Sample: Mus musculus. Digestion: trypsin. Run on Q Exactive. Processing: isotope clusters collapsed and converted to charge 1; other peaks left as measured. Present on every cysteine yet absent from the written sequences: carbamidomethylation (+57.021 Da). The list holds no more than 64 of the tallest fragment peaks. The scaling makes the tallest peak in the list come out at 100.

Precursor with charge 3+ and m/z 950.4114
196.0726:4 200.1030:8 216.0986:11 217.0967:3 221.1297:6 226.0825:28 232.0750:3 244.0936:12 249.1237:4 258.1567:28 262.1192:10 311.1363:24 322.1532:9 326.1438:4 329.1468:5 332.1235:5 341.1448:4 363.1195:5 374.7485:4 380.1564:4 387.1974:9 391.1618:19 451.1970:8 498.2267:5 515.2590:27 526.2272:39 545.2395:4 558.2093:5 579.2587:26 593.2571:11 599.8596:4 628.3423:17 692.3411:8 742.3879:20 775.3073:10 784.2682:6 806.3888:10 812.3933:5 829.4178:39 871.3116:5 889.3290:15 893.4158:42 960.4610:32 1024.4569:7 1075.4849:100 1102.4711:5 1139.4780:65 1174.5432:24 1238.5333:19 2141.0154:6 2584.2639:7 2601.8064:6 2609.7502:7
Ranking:
1) EAQNTCAMLTTFNEVDMSNIQEM(+15.99)R - 90%
PTMs: oxidation on M23
Precursor mass error: -0.4 ppm
Intensity explained: 74%
Cleavages seen: 11 of 23
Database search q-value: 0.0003
Protein: Dihydrolipoyllysine-residue succinyltransferase component of 2-oxoglutarate dehydrogenase complex, mitochondrial (Dlst, Q9D2G2)
Taxon: Mus musculus
Observed mass: 2848.212 Da
Assignments: 217.0967 is y3-H2O++ | 258.1567 is y2-CH4SO+ | 311.1363 is b3-H2O+ | 322.1532 is y2+ | 329.1468 is b3+ | 387.1974 is y3-CH4SO+ | 391.1618 is int. FNE | 451.1970 is y3+ | 515.2590 is y4-CH4SO+ | 526.2272 is b5-H2O+ | 579.2587 is y4+ | 628.3423 is y5-CH4SO+ | 692.3411 is y5+ | 742.3879 is y6-CH4SO+ | 775.3073 is b7+ | 806.3888 is y6+ | 829.4178 is y7-CH4SO+ | 889.3290 is b8-NH3+ | 893.4158 is y7+ | 960.4610 is y8-CH4SO+ | 1024.4569 is y8+ | 1075.4849 is y9-CH4SO+ | 1102.4711 is b10-H2O+ | 1139.4780 is y9+ | 1238.5333 is y10+